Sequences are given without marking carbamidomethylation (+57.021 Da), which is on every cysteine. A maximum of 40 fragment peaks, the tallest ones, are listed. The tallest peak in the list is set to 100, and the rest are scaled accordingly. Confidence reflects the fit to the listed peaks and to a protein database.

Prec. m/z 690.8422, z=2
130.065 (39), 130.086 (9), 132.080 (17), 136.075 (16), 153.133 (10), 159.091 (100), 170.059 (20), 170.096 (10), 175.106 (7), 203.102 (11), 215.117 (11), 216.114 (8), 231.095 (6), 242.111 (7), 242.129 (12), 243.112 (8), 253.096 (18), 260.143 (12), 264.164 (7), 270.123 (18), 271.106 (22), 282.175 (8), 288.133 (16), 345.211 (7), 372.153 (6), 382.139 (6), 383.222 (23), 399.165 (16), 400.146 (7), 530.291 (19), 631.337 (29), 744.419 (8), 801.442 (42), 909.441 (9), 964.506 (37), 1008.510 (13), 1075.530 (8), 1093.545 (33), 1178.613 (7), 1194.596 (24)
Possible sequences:
1) WTEYGLTFTEK[Label:13C(6)]: confident
Mods: a heavy SILAC label on K11
Theoretical neutral mass: 1379.6705 Da
Share of listed intensity explained: 63%
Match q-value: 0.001
Source protein: Non-selective voltage-gated ion channel VDAC1 (Vdac1, Q60932)
Species: Mus musculus
Residues whose order the peaks leave open: none
Peak annotations: y1+ at 153.133, y2+ at 282.175, y3+ at 383.222, y4+ at 530.291, y5+ at 631.337, y6+ at 744.419, y7+ at 801.442, y8+ at 964.506, y9+ at 1093.545, y10+ at 1194.596, b2+ at 288.133, y2-H2O+ at 264.164, y9-H2O+ at 1075.530, b2-H2O+ at 270.123, b3-H2O+ at 399.165, internal TE-CO at 203.102, internal TE at 231.095, imm(Y) at 136.075, imm(W) at 159.091

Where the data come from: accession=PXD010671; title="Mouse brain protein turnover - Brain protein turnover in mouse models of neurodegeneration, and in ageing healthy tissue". Sample organism: Mus musculus. Conditions of this sample: medium: heavy lysine (13C6-lysine) diet. Enzyme used for proteolysis: trypsin. Acquisition details: instrument Q Exactive, fragmentation HCD.